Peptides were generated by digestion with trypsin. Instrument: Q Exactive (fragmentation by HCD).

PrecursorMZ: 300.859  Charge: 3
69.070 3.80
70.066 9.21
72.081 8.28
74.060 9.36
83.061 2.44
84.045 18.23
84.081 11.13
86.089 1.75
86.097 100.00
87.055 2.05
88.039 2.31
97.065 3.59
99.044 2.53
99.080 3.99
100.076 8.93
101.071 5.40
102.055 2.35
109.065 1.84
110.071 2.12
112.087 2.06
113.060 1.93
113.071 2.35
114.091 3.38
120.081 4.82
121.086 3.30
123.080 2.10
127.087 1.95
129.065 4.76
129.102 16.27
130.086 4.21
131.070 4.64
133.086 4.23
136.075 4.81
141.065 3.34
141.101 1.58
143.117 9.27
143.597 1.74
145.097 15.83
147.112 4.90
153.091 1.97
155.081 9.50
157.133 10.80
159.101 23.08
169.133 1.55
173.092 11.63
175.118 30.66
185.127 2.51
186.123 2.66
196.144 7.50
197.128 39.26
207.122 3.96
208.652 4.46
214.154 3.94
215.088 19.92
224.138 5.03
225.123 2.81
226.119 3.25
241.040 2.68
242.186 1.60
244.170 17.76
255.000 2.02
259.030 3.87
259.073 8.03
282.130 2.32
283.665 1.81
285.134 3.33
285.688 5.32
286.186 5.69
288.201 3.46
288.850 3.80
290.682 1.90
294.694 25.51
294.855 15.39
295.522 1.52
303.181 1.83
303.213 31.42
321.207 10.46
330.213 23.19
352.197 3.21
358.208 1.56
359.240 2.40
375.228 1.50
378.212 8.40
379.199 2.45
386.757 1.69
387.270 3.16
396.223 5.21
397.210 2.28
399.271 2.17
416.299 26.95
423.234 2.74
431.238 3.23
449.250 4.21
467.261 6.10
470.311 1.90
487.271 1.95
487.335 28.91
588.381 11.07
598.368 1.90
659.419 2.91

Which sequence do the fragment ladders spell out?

Precursor neutral mass is 899.555 Da (m/z 300.859, charge state 3+).

y series, reading in from the C-terminus, initial value water plus a proton (19.018):
y1 175.118: +156.100 = R
y2 303.213: +128.095 = K
y3 416.299: +113.086 = L/I
y4 487.335: +71.036 = A
y5 588.381: +101.046 = T
y6 659.419: +71.038 = A
From the last y ion to the intact peptide (MH+): 241.14 = a gap that could be L/I + Q

So far the sequence reads <gap 241.14>ATALKR, with masses in place of the unread parts. Any L could be I.

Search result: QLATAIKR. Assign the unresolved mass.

241.14 Da is QL, whose residues add up to 241.143.
The whole peptide comes to 899.555 Da, against 899.555 measured.

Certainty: 99%
Marked peaks: immonium L/I at 86.10 | y2+ at 303.21 | y1+ at 175.12 | y4+ at 487.34 | y3+ at 416.30 | y5++ at 294.69 | y6++ at 330.21 | immonium Q-NH3 at 84.05 | y4++ at 244.17 | int AT-CO at 145.10 | p-H2O+++ at 294.86 | int AT at 173.09 | immonium K-NH3 at 84.08 | y5+ at 588.38 | int LA-CO at 157.13 | y6-H2O++ at 321.21 | int AT-H2O at 155.08 | immonium T at 74.06 | b5-H2O+ at 467.26 | y2-NH3+ at 286.19 | a1+ at 101.07 | y5-H2O++ at 285.69 | b4-H2O+ at 396.22 | b2-H2O+ at 224.14 | y3++ at 208.65 | a2+ at 214.15 | y6+ at 659.42 | b2-NH3+ at 225.12 | int LA at 185.13 | b4-NH3+ at 397.21 | y3-NH3+ at 399.27 | immonium R-NH3 at 112.09 | y4-NH3+ at 470.31 | y2-NH3++ at 143.60 | y7++ at 386.76 | int IK at 242.19